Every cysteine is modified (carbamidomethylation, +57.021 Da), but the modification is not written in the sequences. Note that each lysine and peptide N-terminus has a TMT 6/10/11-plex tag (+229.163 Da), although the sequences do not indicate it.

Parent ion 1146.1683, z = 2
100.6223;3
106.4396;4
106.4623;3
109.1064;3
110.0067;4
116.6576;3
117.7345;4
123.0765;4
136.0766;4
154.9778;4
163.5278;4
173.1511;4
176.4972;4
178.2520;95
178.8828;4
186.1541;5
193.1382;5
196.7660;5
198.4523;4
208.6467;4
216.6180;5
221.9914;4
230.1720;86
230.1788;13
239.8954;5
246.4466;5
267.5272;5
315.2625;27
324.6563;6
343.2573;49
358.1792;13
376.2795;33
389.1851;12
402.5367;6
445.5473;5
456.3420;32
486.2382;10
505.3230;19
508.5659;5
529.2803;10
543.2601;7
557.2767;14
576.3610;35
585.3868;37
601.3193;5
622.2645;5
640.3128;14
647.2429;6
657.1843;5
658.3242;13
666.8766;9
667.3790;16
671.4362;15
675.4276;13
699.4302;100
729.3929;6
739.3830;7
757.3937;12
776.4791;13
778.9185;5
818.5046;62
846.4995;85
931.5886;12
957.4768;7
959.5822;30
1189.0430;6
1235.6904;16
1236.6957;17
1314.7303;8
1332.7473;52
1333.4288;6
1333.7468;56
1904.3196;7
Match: ILENFIPPYQATVAEK
Est. probability: 0.99
PTMs: only the fixed ones; Molecular formula: C102[13C]8H173N21[15N]2O29; Calculated mass: 2290.2979 Da; Matched intensity: 71%; Bonds covered: 12 of 15; Source protein: Glutamyl-tRNA(Gln) amidotransferase subunit A (gatA, B8FP46); Residues: 95-110; Measured neutral mass: 2290.322 Da
Assigned peaks: 136.0766 imm(Y) | 230.1720 cleaved tag | 315.2625 a1 | 343.2573 b1 | 358.1792 int PPY | 376.2795 y1 | 389.1851 int PYQ | 456.3420 b2 | 486.2382 int PPYQ | 505.3230 y2 | 557.2767 int PPYQA | 576.3610 y3 | 585.3868 b3 | 658.3242 int PPYQAT | 666.8766 y10^2 | 671.4362 a4 | 675.4276 y4 | 699.4302 b4 | 776.4791 y5 | 818.5046 a5 | 846.4995 b5 | 931.5886 a6 | 959.5822 b6 | 1235.6904 y9 | 1236.6957 y9+i | 1314.7303 y10-H2O | 1332.7473 y10 | 1333.7468 y10+i

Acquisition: organism=Desulfitobacterium hafniense DCB-2. Recorded for this sample: strain: DCB-2; material: cells; extract: OFF-Gel peptide fraction; fraction: 02. Proteins were subjected to digestion with trypsin. Note that the data were acquired on Orbitrap Fusion Lumos with HCD fragmentation.